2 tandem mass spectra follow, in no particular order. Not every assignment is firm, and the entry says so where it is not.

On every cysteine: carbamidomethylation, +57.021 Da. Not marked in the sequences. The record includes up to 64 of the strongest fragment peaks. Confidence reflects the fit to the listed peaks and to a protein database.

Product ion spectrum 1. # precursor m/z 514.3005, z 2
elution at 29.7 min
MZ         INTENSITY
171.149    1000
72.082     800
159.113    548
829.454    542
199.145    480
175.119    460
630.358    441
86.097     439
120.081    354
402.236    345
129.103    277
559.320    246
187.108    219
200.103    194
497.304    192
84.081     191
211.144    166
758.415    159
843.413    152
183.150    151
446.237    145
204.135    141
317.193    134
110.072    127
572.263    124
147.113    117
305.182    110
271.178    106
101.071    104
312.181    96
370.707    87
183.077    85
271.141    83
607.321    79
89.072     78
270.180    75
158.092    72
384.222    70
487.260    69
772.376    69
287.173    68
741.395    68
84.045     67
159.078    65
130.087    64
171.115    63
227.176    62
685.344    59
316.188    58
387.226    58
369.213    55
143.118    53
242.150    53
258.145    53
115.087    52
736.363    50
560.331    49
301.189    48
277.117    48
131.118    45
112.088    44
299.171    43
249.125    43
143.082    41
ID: VVAQALEAAR
Confidence: 0.70
Competing matches: VVAQAIEAAR 0.25
Leucine and isoleucine cannot be told apart here.
Assignments, taking the likeliest candidate: a2 at 171.149 | V immonium at 72.082 | y8 at 829.454 | b2 at 199.145 | y1 at 175.119 | y6 at 630.358 | L/I immonium at 86.097 | y5 at 559.320 | int. AQ at 200.103 | y7 at 758.415 | y4 at 446.237 | y3 at 317.193 | Q immonium at 101.071 | y7-H2O^2 at 370.707 | int. AQA at 271.141 | b3 at 270.180 | y1-NH3 at 158.092 | int. AQAL at 384.222 | y7-NH3 at 741.395 | E-H2O immonium at 84.045 | int. VA at 171.115 | int. VA-CO at 143.118 | int. AA-CO at 115.087 | R-NH3 immonium at 112.088 | int. VAQ at 299.171 | int. AA at 143.082

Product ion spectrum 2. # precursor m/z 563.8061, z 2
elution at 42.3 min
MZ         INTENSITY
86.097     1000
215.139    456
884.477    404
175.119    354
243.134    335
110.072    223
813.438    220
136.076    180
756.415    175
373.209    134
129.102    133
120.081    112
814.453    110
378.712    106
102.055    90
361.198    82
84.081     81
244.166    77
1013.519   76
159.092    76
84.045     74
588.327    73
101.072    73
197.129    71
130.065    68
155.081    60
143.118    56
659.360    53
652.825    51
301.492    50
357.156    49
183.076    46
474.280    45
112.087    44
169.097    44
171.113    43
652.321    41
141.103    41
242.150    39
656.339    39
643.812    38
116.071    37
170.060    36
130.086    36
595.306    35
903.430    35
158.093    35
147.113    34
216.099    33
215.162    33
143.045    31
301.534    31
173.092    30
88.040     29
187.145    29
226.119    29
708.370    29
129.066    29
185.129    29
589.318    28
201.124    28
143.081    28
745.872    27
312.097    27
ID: IEAGPANIWR
Confidence: 0.99
Competing matches: none
Chemical formula: C51H79N15O14
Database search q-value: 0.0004
Assignments: L/I immonium at 86.097 | a2 at 215.139 | y8 at 884.477 | y1 at 175.119 | b2 at 243.134 | y7 at 813.438 | y6 at 756.415 | y6^2 at 378.712 | E immonium at 102.055 | y2 at 361.198 | y9 at 1013.519 | W immonium at 159.092 | E-H2O immonium at 84.045 | y4 at 588.327 | int. AG-CO at 101.072 | int. GP at 155.081 | y5 at 659.360 | y3 at 474.280 | R-NH3 immonium at 112.087 | int. PA at 169.097 | int. PA-CO at 141.103 | y1-NH3 at 158.093 | int. AGP at 226.119 | int. AG at 129.066

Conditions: The specimen is from Streptomyces peucetius subsp. caesius. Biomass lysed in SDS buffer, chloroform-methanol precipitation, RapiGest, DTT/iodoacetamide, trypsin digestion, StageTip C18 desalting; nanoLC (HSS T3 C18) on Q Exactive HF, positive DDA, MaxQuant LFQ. enzyme=trypsin. These are HCD spectra acquired on Q Exactive HF.